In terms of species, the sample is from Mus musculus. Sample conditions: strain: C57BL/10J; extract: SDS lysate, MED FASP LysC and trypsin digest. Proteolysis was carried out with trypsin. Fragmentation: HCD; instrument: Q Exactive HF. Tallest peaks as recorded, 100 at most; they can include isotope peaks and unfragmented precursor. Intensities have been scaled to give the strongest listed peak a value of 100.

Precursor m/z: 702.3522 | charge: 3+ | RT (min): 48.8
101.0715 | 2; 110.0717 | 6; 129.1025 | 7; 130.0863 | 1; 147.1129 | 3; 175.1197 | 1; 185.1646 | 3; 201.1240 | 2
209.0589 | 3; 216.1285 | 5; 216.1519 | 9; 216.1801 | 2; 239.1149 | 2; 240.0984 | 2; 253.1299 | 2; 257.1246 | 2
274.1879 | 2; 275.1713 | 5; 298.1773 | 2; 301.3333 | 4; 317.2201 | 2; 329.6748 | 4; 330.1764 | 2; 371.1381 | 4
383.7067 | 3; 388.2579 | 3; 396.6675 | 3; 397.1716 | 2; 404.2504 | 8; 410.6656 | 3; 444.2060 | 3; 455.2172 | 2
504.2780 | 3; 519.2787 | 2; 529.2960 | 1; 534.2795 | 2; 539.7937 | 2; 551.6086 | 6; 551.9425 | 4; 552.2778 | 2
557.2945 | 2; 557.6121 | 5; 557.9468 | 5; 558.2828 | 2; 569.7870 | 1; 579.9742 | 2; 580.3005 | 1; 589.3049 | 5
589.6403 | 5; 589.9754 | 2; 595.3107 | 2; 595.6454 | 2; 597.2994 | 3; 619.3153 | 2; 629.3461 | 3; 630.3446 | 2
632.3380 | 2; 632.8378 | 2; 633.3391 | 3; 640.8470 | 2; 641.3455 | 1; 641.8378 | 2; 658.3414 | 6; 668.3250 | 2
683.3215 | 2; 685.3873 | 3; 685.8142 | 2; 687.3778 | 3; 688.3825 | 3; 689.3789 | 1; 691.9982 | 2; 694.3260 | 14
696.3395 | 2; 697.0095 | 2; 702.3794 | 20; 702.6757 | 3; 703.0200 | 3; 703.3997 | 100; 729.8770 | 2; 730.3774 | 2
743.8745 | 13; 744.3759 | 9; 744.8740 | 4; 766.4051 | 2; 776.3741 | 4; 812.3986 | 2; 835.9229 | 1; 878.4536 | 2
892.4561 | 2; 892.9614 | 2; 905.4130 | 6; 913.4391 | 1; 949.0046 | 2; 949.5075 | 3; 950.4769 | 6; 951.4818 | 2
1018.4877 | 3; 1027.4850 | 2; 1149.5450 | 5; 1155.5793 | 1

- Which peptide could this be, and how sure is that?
  VERPDSQTNKPPHPSLLSC
Confidence in the match: 99%

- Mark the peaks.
  - 101.0715: immonium Q
- 110.0717: immonium H
- 201.1240: a2
- 209.0589: y2
- 298.1773: int PSL
- 539.7937: y10++
- 569.7870: b10-NH3++
- 597.2994: b5
- 619.3153: y6
- 629.3461: int PPHPSL
- 630.3446: int PPHPSL isotope
- 743.8745: b13++
- 744.3759: b13++ isotope
- 744.8740: b13++ 2nd isotope
- 812.3986: b7
- 835.9229: b15++
- 892.4561: b16++
- 892.9614: b16++ isotope
- 913.4391: b8
- 949.0046: b17++
- 949.5075: b17++ isotope
- 950.4769: y9
- 951.4818: y9 isotope
- 1027.4850: b9
- 1155.5793: b10

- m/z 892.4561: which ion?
  Peak at m/z 892.4561, assigned b16++: the first 16 residues (VERPDSQTNKPPHPSL), charge 2+.

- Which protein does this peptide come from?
  ATPase family AAA domain-containing protein 3A (Atad3a, Q925I1), residues 573 to 591.

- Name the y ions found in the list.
  y2, y6, y9 and y10.